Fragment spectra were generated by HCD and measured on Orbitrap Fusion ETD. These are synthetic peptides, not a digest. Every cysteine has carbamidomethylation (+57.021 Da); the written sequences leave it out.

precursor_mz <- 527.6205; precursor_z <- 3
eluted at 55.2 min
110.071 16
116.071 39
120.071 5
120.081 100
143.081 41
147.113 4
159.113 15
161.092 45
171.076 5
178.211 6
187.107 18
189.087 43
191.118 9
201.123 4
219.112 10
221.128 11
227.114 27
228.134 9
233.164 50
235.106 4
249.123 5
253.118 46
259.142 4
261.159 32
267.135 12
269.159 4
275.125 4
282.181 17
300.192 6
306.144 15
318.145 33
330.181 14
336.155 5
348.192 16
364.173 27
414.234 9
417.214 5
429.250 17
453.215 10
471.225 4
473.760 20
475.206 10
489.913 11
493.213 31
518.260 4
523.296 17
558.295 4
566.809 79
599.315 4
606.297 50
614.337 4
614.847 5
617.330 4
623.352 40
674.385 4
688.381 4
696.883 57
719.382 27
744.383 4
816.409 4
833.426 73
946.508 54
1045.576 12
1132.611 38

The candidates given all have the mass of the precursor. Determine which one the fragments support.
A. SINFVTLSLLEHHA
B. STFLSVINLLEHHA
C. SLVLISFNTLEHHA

It's B: STFLSVINLLEHHA. For the b and y ions, the match counts are 6 for A, 17 for B and 6 for C.

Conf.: 0.99
Ion assignments:
- 110.071: imm. H
- 120.081: imm. F
- 159.113: internal SV-28
- 161.092: a2
- 171.076: b2-18
- 187.107: internal SV
- 189.087: b2
- 201.123: internal LS
- 221.128: internal TF-28
- 227.114: y2
- 228.134: internal IN
- 233.164: internal FL-28
- 249.123: internal TF
- 261.159: internal FL
- 275.125: internal HH
- 282.181: internal LSV-18
- 300.192: internal LSV
- 318.145: b3-18
- 330.181: internal FLS-18
- 336.155: b3
- 348.192: internal FLS
- 364.173: y3
- 414.234: internal SVIN
- 417.214: y7(2+)
- 473.760: y8(2+)
- 475.206: y4-18
- 493.213: y4
- 518.260: b5-18
- 523.296: y9(2+)
- 558.295: y10-17(2+)
- 566.809: y10(2+)
- 606.297: y5
- 617.330: b6-18
- 623.352: y11(2+)
- 696.883: y12(2+)
- 719.382: y6
- 833.426: y7
- 946.508: y8
- 1045.576: y9
- 1132.611: y10